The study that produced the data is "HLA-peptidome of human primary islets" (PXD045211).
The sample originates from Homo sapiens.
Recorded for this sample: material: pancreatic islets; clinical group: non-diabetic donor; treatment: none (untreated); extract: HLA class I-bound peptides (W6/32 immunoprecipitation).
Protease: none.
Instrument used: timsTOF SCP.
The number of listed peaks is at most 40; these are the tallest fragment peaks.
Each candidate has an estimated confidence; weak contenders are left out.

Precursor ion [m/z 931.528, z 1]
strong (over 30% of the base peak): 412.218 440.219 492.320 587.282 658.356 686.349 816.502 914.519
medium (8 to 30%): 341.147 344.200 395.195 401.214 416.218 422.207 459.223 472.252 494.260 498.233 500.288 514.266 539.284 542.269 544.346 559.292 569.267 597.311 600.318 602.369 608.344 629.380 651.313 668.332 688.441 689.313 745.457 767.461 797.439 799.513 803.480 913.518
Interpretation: DAGPVFVKV
Probability: 99%
Mods: none | Chemical formula: C44H70N10O12 | Theoretical neutral mass: 930.5175 Da | Share of listed intensity explained: 64% | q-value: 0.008 | Protein's organism: Homo sapiens | Precursor neutral mass: 930.521 Da | Residues the ladder does not order: K8-V9
Peak annotations: 492.320 y4, 688.441 y6, 745.457 y7, 816.502 y8, 341.147 b4, 440.219 b5, 587.282 b6, 686.349 b7, 422.207 b5-H2O, 569.267 b6-H2O, 668.332 b7-H2O, 412.218 a5, 559.292 a6, 658.356 a7, 913.518 precursor-H2O, 344.200 internal-PVF, 401.214 internal-GPVF